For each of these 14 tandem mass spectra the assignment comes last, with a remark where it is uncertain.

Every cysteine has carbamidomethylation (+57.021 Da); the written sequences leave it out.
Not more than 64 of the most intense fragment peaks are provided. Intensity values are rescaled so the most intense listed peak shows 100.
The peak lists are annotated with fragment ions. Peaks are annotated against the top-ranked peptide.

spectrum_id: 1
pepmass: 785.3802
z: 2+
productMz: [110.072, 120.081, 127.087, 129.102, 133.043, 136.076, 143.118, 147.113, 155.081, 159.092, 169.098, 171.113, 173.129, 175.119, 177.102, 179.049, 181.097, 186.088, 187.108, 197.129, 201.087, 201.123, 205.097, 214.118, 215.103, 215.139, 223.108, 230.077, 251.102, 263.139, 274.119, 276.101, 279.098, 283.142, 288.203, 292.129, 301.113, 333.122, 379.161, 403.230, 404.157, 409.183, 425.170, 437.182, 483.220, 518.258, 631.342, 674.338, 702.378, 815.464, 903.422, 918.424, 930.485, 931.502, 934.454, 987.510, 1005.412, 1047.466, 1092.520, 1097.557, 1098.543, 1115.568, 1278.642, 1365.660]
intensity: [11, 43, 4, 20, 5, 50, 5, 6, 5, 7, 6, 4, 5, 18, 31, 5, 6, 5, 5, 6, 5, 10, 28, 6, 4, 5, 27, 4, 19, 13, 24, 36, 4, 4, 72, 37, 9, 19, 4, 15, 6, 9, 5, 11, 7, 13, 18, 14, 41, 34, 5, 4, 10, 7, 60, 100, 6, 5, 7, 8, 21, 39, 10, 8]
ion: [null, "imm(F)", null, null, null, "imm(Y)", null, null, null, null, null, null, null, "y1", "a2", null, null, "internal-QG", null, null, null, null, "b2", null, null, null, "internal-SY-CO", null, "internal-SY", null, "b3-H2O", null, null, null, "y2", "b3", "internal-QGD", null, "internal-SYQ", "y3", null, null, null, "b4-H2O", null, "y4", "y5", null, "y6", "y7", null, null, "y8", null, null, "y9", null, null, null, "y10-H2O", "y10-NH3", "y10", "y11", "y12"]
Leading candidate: GFSYQGDIALDDIR, probability 0.99
Molecular formula: C69H104N18O24
Bond coverage: 12 of 13
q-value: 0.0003

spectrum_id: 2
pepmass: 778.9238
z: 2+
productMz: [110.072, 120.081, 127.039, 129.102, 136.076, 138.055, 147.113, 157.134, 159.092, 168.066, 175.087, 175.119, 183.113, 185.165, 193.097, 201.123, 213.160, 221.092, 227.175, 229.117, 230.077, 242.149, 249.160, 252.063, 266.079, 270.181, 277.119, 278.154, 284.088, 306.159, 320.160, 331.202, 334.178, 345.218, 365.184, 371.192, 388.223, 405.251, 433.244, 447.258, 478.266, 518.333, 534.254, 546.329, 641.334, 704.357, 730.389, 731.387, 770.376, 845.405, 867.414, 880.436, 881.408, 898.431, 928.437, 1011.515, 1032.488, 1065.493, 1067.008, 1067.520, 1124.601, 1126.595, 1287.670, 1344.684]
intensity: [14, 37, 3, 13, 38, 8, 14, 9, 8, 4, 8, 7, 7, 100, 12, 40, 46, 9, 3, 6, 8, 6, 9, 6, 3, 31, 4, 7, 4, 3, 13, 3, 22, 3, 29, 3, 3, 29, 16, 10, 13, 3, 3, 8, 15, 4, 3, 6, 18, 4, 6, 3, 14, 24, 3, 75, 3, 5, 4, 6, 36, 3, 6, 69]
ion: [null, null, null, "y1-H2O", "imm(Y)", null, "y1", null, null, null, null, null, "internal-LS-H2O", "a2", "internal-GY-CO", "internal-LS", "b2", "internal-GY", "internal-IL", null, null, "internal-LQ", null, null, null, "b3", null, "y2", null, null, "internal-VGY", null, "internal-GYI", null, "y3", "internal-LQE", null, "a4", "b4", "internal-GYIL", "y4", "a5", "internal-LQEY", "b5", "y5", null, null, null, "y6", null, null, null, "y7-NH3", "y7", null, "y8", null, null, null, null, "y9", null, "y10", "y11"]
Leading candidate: LVGYILQEYLSMK, probability 0.99
Molecular formula: C73H117N15O20S
Bond coverage: 11 of 12
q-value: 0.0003

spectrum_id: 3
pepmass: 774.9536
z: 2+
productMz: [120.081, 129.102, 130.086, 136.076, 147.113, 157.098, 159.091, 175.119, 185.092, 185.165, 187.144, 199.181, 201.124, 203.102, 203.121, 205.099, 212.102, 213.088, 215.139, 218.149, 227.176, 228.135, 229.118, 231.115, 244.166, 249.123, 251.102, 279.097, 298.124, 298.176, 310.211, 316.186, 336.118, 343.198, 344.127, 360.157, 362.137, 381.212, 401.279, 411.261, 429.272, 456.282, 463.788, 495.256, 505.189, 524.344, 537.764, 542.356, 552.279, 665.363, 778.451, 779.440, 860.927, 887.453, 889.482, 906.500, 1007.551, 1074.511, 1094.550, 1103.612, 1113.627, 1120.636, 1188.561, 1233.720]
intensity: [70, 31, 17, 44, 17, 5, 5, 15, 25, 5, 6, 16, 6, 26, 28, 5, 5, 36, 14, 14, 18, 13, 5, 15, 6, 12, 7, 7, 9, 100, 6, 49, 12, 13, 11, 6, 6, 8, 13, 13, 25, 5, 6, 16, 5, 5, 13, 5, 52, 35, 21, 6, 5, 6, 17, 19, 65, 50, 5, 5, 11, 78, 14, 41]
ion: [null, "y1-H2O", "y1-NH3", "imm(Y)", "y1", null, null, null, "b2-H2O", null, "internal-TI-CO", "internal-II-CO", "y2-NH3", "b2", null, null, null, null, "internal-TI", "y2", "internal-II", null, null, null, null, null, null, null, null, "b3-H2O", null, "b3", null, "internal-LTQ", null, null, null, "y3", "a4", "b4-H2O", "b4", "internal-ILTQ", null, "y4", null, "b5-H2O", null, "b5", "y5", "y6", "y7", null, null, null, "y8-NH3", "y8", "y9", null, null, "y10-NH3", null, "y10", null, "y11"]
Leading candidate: TTIILTQLIGNYAK, probability 0.99
Molecular formula: C71H121N17O21
Bond coverage: 12 of 13
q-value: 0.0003

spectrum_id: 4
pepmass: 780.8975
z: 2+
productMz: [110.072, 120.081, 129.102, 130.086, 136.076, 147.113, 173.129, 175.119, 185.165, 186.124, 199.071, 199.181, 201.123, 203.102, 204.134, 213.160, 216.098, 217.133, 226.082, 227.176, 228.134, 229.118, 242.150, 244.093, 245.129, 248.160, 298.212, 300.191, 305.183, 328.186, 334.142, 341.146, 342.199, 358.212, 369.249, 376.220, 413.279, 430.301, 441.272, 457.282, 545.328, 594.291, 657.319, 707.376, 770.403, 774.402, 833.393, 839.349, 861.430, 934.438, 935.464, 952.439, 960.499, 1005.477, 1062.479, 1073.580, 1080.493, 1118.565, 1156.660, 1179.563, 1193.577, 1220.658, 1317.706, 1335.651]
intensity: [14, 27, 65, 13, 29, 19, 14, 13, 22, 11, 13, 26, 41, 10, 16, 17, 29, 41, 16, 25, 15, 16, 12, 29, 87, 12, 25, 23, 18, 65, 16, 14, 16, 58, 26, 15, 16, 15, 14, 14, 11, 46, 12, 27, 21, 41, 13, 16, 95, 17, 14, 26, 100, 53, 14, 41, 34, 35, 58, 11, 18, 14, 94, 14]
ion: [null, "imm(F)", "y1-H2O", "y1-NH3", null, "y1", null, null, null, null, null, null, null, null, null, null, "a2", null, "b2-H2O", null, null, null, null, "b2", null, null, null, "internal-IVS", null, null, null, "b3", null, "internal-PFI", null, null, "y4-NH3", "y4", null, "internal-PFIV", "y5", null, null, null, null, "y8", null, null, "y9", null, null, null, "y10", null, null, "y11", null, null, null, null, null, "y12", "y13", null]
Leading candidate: NEPFIVSGGDDGILK, probability 0.99
Molecular formula: C69H109N17O24
Bond coverage: 9 of 14
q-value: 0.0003

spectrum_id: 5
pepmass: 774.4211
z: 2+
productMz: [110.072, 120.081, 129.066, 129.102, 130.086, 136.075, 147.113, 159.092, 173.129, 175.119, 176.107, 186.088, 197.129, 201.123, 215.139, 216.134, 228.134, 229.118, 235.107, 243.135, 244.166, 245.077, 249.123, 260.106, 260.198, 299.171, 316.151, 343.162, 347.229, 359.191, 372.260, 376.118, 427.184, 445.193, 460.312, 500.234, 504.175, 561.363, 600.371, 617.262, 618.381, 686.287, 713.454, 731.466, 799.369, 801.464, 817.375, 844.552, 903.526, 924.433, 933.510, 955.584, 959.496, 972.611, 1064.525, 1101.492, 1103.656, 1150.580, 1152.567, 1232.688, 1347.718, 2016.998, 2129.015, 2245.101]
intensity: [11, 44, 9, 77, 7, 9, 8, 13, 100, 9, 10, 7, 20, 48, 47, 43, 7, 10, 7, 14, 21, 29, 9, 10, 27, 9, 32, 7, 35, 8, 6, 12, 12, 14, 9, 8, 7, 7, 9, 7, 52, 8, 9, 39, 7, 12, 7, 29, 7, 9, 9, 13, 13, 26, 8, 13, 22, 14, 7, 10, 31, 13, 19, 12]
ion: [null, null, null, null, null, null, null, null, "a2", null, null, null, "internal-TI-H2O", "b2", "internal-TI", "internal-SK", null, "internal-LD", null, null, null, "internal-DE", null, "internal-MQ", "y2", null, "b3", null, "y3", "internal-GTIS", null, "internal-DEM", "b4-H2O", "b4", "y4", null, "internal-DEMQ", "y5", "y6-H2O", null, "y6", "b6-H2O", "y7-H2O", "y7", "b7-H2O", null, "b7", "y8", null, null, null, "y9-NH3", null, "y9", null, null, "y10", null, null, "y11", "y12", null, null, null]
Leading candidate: SLDEMQLLGTISKI, probability 0.99
Molecular formula: C67H118N16O23S
Bond coverage: 11 of 13
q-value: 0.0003

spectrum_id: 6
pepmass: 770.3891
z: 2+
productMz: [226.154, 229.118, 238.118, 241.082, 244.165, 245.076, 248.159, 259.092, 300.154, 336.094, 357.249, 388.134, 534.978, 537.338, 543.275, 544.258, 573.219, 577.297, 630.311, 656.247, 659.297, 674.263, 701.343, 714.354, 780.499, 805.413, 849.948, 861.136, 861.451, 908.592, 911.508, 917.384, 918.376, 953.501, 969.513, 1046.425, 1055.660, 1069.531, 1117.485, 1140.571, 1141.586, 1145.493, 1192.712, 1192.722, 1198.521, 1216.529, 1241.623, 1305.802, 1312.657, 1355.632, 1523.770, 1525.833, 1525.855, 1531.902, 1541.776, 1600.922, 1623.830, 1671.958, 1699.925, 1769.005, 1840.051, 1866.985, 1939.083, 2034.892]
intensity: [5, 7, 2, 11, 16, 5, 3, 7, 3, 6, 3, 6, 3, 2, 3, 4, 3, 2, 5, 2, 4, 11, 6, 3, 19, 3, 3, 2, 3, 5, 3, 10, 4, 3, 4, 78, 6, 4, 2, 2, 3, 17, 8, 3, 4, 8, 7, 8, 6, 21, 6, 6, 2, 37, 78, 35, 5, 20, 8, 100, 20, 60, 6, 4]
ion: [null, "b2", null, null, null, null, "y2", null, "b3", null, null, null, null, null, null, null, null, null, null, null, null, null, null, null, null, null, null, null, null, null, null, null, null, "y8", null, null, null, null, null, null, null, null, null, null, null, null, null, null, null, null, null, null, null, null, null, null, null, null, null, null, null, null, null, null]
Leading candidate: DLATADAMKDFITK, probability 0.90
Molecular formula: C67H110N16O23S
Bond coverage: 4 of 13
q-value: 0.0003

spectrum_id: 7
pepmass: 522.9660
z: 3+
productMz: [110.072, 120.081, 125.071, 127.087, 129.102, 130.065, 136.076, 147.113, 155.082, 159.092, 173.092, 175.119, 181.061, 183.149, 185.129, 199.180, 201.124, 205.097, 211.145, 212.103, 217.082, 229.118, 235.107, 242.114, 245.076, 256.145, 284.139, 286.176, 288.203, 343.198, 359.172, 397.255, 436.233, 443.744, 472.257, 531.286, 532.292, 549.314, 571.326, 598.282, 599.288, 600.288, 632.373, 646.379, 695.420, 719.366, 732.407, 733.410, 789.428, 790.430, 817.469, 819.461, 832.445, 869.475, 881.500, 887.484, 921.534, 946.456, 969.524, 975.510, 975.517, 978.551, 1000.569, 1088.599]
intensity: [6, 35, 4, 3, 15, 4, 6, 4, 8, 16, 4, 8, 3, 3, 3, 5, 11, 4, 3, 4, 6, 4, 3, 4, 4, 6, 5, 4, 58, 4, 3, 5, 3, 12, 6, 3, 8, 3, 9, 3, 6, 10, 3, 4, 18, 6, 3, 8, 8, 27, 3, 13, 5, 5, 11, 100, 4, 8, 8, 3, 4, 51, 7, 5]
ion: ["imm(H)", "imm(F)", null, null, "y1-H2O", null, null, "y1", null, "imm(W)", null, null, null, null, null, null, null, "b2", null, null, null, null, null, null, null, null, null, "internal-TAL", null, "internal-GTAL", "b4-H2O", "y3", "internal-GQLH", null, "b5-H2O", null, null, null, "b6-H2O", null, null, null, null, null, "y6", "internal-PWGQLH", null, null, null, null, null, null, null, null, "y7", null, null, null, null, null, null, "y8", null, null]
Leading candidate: FGTALVPWGQLHLK, probability 0.90
Molecular formula: C76H115N19O17
Bond coverage: 6 of 13
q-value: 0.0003

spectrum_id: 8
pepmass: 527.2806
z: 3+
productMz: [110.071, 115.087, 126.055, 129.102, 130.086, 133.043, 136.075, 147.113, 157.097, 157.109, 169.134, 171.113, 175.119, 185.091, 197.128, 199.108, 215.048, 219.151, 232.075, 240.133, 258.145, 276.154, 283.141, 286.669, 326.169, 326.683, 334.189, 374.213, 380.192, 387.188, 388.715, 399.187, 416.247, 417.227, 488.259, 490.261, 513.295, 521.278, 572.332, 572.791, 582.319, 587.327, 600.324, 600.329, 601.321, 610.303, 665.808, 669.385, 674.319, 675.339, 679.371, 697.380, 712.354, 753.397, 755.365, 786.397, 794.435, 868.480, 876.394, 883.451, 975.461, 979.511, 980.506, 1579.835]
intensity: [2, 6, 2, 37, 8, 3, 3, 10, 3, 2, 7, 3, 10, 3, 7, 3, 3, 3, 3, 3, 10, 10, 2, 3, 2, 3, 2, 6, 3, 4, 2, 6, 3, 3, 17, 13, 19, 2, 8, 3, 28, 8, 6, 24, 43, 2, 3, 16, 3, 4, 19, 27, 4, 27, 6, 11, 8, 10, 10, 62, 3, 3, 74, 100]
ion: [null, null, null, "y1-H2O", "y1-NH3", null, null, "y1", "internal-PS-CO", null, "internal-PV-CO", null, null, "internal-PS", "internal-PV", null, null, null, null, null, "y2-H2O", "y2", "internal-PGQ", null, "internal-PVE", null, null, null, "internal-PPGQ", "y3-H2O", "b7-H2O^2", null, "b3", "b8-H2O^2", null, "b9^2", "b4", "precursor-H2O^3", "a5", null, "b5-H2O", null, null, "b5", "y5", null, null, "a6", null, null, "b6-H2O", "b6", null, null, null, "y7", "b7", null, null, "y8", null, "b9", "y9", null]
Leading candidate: RKMPSPPGQPVEEK, probability 0.99
Molecular formula: C68H114N20O21S
Bond coverage: 8 of 13
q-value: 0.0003

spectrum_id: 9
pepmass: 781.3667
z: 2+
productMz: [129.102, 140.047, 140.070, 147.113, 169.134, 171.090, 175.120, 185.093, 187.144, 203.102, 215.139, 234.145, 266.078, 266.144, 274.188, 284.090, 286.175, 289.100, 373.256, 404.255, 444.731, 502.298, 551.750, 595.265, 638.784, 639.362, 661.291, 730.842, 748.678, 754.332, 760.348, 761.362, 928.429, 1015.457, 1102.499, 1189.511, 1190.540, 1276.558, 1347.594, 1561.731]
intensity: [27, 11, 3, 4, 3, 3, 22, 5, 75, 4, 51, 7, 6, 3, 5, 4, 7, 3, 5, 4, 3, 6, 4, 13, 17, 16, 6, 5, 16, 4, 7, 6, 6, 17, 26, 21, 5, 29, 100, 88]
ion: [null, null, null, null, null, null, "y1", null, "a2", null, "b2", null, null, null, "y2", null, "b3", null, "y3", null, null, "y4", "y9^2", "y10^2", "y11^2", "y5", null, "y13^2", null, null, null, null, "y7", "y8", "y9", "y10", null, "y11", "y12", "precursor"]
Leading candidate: TLASSSSCEHEVVR, probability 0.99
Molecular formula: C62H104N20O25S
Bond coverage: 12 of 13
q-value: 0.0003

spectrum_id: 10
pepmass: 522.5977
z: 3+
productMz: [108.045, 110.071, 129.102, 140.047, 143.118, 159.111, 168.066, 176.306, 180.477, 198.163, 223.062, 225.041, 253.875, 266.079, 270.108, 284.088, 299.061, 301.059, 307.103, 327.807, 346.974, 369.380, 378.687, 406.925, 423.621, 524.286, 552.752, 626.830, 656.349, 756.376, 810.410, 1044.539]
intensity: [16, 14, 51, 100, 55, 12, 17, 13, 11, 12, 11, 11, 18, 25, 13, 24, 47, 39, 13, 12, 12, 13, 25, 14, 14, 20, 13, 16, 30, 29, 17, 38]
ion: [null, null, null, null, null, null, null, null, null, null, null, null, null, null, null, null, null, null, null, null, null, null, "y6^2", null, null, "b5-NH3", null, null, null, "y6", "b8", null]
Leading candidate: KALNNPGDPNNQQR, probability 0.60

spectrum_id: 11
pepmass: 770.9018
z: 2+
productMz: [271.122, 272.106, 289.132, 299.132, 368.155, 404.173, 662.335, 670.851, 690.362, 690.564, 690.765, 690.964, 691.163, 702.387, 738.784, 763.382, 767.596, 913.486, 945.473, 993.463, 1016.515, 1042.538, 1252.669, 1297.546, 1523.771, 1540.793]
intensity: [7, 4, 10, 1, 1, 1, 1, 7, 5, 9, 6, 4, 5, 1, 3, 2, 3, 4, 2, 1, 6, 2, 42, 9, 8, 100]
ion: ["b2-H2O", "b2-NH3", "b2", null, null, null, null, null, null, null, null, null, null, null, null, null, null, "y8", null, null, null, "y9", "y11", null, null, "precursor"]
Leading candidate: CKPIEGMLSHQLK, probability 0.90
Molecular formula: C66H113N19O19S2
Bond coverage: 3 of 12
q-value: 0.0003

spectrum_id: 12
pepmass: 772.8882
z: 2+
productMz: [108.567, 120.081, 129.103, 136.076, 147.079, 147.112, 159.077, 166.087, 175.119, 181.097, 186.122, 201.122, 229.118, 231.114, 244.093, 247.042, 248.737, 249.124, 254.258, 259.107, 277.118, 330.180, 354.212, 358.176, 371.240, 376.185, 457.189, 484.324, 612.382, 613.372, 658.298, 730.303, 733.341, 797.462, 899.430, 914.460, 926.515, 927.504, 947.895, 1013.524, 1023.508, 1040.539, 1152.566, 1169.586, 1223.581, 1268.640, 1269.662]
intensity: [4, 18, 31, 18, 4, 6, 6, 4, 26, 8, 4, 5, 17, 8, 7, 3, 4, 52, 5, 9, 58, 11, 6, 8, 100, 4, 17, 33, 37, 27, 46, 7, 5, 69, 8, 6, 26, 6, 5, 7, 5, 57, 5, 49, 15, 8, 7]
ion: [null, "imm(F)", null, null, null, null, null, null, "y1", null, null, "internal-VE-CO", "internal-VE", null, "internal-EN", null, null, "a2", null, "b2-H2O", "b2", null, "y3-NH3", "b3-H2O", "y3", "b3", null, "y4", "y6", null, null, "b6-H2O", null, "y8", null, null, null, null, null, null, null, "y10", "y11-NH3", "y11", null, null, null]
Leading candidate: EFVENEGQGALPVR, probability 0.99
Molecular formula: C67H105N19O23
Bond coverage: 8 of 13
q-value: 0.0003

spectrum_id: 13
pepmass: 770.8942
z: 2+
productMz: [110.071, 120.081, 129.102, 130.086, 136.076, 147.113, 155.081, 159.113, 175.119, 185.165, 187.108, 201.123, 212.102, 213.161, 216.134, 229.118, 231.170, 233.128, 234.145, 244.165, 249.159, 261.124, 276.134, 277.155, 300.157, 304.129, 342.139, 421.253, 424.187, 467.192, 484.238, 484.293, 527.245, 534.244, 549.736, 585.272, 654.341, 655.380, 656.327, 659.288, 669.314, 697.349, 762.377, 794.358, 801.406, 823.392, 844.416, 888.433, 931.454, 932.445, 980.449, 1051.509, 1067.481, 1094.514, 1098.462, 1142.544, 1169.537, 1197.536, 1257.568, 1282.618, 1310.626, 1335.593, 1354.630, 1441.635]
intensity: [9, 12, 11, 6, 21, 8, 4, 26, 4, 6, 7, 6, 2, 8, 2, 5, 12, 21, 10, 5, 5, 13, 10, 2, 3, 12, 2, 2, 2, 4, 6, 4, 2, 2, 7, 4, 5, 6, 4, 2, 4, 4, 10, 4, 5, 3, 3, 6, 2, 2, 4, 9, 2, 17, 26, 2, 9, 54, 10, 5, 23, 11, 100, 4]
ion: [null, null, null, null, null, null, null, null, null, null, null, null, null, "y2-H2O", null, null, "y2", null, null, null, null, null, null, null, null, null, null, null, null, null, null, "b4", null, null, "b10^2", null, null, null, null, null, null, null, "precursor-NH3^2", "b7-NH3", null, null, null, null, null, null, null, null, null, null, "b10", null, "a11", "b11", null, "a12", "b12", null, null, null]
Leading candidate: VRVEPDDDDGVIVL, probability 0.90
Molecular formula: C66H109N17O25
Bond coverage: 4 of 13
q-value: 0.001

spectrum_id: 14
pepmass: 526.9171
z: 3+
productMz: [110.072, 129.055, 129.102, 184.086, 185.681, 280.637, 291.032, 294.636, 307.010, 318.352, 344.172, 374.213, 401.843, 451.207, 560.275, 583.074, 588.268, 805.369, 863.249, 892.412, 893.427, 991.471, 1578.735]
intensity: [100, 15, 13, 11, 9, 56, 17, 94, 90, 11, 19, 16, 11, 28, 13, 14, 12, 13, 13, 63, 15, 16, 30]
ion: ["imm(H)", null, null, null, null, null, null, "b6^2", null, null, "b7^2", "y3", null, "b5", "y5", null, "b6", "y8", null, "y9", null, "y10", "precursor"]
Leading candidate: HGANAHVSGSTADAQR, probability 0.90
Molecular formula: C62H99N25O24
Bond coverage: 6 of 15
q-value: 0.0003

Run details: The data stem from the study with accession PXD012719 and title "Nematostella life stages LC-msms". Taxonomy: Nematostella vectensis. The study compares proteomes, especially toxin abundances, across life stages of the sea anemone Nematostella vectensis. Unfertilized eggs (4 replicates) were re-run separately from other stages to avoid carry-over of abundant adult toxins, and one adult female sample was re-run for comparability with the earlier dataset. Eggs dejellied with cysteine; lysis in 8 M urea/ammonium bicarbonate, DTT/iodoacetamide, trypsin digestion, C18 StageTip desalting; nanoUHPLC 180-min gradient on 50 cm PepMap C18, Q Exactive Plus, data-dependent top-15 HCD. Cleaved with trypsin. Fragment peaks have been charge-reduced to 1+ wherever their charge could be determined.